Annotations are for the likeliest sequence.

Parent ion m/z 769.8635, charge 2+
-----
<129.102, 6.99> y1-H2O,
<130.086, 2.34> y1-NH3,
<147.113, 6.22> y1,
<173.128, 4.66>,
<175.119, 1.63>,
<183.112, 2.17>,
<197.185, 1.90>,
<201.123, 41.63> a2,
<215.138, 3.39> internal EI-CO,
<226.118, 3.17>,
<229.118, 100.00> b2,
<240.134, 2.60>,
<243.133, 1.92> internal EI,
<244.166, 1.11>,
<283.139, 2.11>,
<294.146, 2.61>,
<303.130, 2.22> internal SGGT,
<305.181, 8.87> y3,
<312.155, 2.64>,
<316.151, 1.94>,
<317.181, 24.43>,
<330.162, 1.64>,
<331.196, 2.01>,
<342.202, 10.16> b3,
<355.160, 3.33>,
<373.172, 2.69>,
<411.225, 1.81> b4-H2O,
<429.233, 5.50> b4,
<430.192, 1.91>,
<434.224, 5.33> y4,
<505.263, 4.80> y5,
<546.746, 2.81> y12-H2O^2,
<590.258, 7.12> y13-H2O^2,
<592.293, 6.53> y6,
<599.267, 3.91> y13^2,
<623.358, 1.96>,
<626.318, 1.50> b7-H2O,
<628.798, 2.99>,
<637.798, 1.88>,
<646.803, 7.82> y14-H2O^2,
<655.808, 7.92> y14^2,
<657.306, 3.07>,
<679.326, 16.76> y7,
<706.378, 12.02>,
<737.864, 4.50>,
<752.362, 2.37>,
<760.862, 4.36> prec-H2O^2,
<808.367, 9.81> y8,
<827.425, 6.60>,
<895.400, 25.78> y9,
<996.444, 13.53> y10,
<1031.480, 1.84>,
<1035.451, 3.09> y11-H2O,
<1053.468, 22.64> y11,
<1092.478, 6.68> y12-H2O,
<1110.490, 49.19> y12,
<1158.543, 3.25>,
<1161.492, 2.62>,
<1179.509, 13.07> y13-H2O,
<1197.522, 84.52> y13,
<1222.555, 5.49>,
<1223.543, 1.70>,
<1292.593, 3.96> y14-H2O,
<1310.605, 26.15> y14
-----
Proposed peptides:
* VEISGGTSESSAEGTK | 99%
Modifications: none
Formula: C61H103N17O29
Calculated mass: 1537.7108 Da
Cleavages seen: 13 of 15
Stretches of unproven order: V1-E2, G14-T15

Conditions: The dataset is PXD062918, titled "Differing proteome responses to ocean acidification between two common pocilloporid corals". Biological source: Stylophora pistillata. The digestion used trypsin. How were the ions fragmented? By HCD.